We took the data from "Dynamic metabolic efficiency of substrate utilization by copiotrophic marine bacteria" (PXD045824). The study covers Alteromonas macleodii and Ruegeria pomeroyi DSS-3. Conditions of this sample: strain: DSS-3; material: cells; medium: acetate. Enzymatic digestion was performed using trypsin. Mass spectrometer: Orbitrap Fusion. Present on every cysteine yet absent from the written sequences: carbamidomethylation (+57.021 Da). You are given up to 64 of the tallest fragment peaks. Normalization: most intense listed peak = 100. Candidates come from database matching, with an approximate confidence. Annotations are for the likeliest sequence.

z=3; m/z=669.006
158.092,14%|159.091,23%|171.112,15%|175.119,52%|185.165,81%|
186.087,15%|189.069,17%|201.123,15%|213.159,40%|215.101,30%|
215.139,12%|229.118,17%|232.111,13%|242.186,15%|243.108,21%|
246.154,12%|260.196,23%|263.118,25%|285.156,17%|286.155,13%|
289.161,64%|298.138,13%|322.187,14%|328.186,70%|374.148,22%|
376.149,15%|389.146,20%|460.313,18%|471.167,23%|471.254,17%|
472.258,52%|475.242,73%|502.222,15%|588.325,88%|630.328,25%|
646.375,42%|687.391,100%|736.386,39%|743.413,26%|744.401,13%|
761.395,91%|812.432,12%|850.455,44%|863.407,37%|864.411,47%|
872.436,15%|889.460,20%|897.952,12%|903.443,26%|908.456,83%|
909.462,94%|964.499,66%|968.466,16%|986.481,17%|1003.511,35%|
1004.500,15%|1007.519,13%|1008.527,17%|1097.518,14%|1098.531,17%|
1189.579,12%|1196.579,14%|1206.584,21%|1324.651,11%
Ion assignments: y2 +IK at 260.196, y4 +TV at 460.313, y6 +GE at 646.375, y7 +D at 761.395, y8 +Q at 889.460, y9 +N at 1003.511, b2 +LK at 242.186, b5 +LDC at 630.328, b6 +L at 743.413, b7 +C at 903.443, y8-17 at 872.436, y9-17 at 986.481, b9-18 at 1098.531, b15-18^2 at 864.411, internal CVN at 374.148, internal LDC at 389.146
Suggested sequence: LKLDCLCVNQDGETVIK, very high
Matched intensity: 23%; Bonds covered: 10 of 16; From protein: MaoC family protein/phosphate acetyl/butaryl transferase (SPO0115, Q5LWR7); Measured neutral mass: 2003.996 Da; Order not fixed by the main ion series: L1-K2, L3-C5, G12-E13, T14-V15, I16-K17
Probably co-isolated: VLAGDKVQVEMTPYDLTK (3+), giving b2 at 213.159, y6 at 736.386, y9 at 1097.518, y10 at 1196.579, y11 at 1324.651